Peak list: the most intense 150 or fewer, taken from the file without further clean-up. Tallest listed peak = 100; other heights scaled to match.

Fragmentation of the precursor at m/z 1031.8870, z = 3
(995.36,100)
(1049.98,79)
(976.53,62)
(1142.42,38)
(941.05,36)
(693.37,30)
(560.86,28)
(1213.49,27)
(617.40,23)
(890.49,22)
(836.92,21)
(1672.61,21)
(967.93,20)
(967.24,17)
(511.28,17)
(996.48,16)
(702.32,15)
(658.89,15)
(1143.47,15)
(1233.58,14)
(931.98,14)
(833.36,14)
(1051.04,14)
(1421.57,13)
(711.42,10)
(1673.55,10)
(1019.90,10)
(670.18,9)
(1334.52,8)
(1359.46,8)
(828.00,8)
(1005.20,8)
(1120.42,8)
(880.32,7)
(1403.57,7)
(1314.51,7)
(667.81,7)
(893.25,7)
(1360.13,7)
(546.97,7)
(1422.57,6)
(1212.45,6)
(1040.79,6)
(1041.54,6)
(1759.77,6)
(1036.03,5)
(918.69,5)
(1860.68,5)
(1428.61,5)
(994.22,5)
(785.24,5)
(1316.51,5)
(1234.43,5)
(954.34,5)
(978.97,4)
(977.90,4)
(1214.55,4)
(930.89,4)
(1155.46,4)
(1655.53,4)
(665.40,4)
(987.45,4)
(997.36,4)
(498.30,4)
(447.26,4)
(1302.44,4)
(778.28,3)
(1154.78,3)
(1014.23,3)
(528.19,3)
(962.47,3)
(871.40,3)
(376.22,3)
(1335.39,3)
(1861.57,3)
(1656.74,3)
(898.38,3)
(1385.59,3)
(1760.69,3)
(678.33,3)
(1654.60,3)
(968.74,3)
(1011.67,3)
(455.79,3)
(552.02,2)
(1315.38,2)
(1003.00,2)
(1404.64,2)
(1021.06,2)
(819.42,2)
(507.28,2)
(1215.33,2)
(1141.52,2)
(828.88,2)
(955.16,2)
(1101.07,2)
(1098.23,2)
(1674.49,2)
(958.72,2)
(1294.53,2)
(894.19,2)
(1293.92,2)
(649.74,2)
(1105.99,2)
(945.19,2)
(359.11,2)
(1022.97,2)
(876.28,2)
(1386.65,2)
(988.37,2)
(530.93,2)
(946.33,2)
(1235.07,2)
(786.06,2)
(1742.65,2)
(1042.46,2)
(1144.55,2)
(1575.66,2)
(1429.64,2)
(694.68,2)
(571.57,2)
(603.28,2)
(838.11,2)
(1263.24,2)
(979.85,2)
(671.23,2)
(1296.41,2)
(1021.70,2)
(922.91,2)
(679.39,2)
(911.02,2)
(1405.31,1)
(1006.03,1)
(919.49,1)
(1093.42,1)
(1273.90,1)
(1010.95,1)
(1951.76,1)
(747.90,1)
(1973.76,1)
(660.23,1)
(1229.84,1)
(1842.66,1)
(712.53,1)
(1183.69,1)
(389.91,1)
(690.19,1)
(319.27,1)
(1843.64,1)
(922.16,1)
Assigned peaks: [(376.22, "y1"), (507.28, "y2"), (670.18, "y3"), (785.24, "y4"), (898.38, "y5"), (995.36, "y6"), (1142.42, "y7"), (1213.49, "y8"), (1314.51, "y9"), (1428.61, "y10"), (1575.66, "y11"), (1672.61, "y12"), (836.92, "y12^2+"), (1759.77, "y13"), (1860.68, "y14"), (930.89, "y14^2+"), (987.45, "y15^2+"), (1101.07, "y17^2+"), (528.19, "b3"), (778.28, "b5"), (893.25, "b6"), (511.28, "b7^2+"), (1120.42, "b8"), (560.86, "b8^2+"), (1233.58, "b9"), (617.40, "b9^2+"), (1334.52, "b10"), (667.81, "b10^2+"), (1421.57, "b11"), (711.42, "b11^2+"), (833.36, "b13^2+"), (890.49, "b14^2+"), (941.05, "b15^2+"), (976.53, "b16^2+"), (1049.98, "b17^2+"), (1212.45, "b20^2+"), (1359.46, "b22^2+"), (1316.51, "b10-H2O"), (658.89, "b10-H2O^2+"), (702.32, "b11-H2O^2+"), (967.24, "b16-H2O^2+"), (931.98, "b15-H2O^2+ or y22^3+"), (671.23, "y3 iso1"), (786.06, "y4 iso1"), (894.19, "b6 iso1"), (996.48, "y6 iso1"), (1143.47, "y7 iso1"), (1214.55, "y8 iso1"), (1234.43, "b9 iso1"), (1315.38, "y9 iso1"), (1335.39, "b10 iso1"), (1422.57, "b11 iso1"), (1429.64, "y10 iso1"), (1673.55, "y12 iso1"), (1760.69, "y13 iso1"), (1861.57, "y14 iso1")]
First choice: [TMT6plex]-AQVHLDQVITSPFNTAFPLDYMK[TMT6plex] (confidence 99%)
Chemical formula: C137[13C]8H223N31[15N]2O39S
Monoisotopic mass: 3092.6411 Da
Mass error: -0.6 ppm
Intensity explained: 71%
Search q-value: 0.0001

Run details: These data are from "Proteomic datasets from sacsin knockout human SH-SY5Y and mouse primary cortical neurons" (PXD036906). Sample origin: Mus musculus. Proteins were digested with trypsin. The fragmentation method was CID. Fragments were measured at unit resolution, so match them within 0.5 m/z.